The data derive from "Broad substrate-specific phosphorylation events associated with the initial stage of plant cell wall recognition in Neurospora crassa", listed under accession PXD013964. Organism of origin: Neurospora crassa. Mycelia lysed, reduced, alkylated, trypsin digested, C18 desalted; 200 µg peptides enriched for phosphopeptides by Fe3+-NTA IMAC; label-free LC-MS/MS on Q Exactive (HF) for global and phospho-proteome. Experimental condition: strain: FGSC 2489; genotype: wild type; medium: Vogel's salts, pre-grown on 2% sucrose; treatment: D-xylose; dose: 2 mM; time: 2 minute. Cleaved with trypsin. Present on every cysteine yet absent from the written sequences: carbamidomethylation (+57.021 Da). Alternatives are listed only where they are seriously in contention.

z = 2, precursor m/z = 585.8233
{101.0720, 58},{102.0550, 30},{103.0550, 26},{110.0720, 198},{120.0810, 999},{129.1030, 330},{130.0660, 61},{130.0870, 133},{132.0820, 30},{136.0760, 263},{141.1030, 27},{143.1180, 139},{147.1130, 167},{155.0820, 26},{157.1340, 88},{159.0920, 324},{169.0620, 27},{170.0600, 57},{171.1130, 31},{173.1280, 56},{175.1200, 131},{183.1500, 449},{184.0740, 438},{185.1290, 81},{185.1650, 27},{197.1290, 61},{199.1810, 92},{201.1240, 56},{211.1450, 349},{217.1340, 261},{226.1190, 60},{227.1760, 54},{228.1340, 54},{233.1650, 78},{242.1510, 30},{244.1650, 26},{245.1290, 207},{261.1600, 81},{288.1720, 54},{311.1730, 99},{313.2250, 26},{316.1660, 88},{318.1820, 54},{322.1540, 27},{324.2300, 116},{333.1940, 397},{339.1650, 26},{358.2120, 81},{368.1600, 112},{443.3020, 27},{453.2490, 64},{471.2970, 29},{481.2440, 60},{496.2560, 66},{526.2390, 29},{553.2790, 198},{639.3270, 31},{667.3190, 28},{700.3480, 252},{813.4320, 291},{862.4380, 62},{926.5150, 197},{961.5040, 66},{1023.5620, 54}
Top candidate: FPLLFGYWK
Match confidence: 0.99
Theoretical neutral mass: 1169.6274 Da | Error: +4.0 ppm | Bond coverage: 8 of 8 | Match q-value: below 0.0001 | Source protein: mRNA splicing protein (NCU10810, A7UW79) | Residues: 71-79 | Protein's organism: Neurospora crassa
Fragment assignments: 120.08 immonium F; 183.15 int PL-CO; 333.19 y2; 211.15 int PL; 129.10 y1-H2O; 159.09 immonium W; 813.43 y6; 136.08 immonium Y; 217.13 a2; 700.35 y5; 245.13 b2; 553.28 y4; 926.52 y7; 147.11 y1; 130.09 y1-NH3; 324.23 int PLL; 368.16 int FGY; 199.18 int LL-CO; 316.17 y2-NH3; 261.16 int LF; 358.21 b3; 233.17 int LF-CO; 496.26 y3; 481.24 int LFGY; 318.18 int LFG; 227.18 int LL; 1023.56 y8; 471.30 b4; 443.30 a4